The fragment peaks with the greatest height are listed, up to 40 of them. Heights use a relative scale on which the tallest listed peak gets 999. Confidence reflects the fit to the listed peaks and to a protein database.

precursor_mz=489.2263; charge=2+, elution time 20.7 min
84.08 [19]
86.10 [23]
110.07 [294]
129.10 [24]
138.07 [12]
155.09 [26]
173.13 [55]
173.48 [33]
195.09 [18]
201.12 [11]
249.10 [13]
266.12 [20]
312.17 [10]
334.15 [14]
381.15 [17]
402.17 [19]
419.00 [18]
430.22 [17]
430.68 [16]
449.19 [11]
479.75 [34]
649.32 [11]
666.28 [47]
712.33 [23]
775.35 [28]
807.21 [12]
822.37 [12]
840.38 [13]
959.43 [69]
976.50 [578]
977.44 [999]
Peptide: HQDVEGHGV
Match confidence: 99%
Modified residues: none
Elemental formula: C40H60N14O15
Explained intensity: 59%
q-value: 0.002
Organism: Homo sapiens
Marked peaks:
84.08 [19] n/a
86.10 [23] n/a
110.07 [294] imm(H)
129.10 [24] n/a
138.07 [12] n/a
155.09 [26] n/a
173.13 [55] n/a
173.48 [33] n/a
195.09 [18] n/a
201.12 [11] n/a
249.10 [13] b2-17
266.12 [20] b2
312.17 [10] y3
334.15 [14] n/a
381.15 [17] b3
402.17 [19] b7(2+)
419.00 [18] n/a
430.22 [17] n/a
430.68 [16] b8(2+)
449.19 [11] n/a
479.75 [34] n/a
649.32 [11] n/a
666.28 [47] b6
712.33 [23] y7
775.35 [28] n/a
807.21 [12] n/a
822.37 [12] y8-18
840.38 [13] y8
959.43 [69] n/a
976.50 [578] n/a
977.44 [999] p

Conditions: The sample was obtained from Homo sapiens. The sample: run type: fraction series; strain: SK-N-MC expressing HLA-A*02:01; material: cells; health: Ewing sarcoma; treatment: untreated; extract: HLA class I peptides (bb7.2 immunoprecipitation); fraction: 8. There was no protease digestion in this experiment. Mass spectrometer used: Orbitrap Fusion.